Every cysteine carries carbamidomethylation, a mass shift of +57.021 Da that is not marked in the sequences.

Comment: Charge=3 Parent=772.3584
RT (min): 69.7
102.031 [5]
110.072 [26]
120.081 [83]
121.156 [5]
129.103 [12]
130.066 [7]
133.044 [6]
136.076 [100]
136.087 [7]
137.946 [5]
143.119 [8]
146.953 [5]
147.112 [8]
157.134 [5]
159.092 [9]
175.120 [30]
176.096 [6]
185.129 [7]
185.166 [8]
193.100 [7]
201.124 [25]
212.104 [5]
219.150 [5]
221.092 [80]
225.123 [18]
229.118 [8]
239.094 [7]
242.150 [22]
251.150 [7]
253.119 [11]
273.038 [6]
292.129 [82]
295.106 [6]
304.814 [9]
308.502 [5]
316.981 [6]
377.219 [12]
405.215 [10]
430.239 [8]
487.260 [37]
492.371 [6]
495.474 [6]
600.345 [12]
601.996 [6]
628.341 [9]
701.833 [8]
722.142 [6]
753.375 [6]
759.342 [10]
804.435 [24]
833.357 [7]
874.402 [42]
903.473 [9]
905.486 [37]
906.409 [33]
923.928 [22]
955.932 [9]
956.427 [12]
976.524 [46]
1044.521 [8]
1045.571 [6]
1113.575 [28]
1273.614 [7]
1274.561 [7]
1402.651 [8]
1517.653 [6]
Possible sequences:
  YGALVFM(ox)DECHATGFLGPTGR [confident, 99%]
Modified residues: oxidation on M7
Precursor mass error: +1.0 ppm
Explained intensity: 75%
Bond coverage: 15 of 20
Protein's organism: Homo sapiens
Precursor neutral mass: 2314.053 Da
Ions assigned:
mz,ion
175.120,y1
430.239,y4
487.260,y5
600.345,y6
804.435,y8
905.486,y9
976.524,y10
1113.575,y11
1273.614,y12
1402.651,y13
701.833,y13(2+)
1517.653,y14
759.342,y14(2+)
906.409,y16(2+)
955.932,y17(2+)
221.092,b2
292.129,b3
405.215,b4
874.402,y16-CH4SO(2+)
923.928,y17-CH4SO(2+)
193.100,a2
377.219,a4
157.134,AL-CO internal
185.129,AL internal
242.150,GAL internal
110.072,imm(H)
120.081,imm(F)
133.044,imm(C(cam))
136.076,imm(Y)
956.427,y17(2+)+i

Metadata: The analysed material came from Homo sapiens. Sample details: material: liver tissue; method: LC-MS/MS, Q Exactive HF. Enzymatic digestion was performed using trypsin. Fragmentation: HCD.